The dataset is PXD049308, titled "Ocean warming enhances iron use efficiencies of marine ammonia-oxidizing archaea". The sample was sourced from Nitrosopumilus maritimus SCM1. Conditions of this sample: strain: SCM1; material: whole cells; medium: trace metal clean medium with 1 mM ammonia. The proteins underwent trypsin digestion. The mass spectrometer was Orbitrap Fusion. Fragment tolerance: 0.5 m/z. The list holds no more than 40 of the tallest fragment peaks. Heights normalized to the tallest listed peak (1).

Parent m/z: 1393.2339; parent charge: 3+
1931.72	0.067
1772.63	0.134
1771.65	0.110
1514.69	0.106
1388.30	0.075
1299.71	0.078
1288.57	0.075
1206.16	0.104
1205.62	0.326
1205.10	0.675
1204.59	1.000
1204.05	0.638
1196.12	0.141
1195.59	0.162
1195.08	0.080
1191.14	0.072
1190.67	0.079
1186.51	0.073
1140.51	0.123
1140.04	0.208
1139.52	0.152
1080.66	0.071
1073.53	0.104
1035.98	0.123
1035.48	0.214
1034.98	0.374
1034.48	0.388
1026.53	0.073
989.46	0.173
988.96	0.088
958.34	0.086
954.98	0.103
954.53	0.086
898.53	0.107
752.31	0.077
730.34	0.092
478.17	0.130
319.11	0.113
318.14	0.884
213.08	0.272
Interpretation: YKHDADLDDIINEHDLC[Carbamidomethyl]PLEPEDYDGDNDTDGC[Carbamidomethyl]PDS, probable
Elemental formula: C172H249N45O73S2 | Bond coverage: 11 of 35 | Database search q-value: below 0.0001 | Protein match: AAA ATPase containing von Willebrand factor type A (VWA) domain (Nmar_1528, A9A4X0) | Position in protein: 757-792 | Organism: Nitrosopumilus maritimus | Measured neutral mass: 4176.680 Da
Labelled peaks: y3+ = 318.14; y4+ = 478.17; y16+ = 1771.65; b6+ = 730.34; b8+ = 958.34; b9+ = 1073.53; b10+ = 1186.51; b11+ = 1299.71; b16++ = 954.53; b17++ = 1034.48; b19++ = 1139.52; b20++ = 1204.05; b20-H2O++ = 1195.08; a13+ = 1514.69; y16+ 13C = 1772.63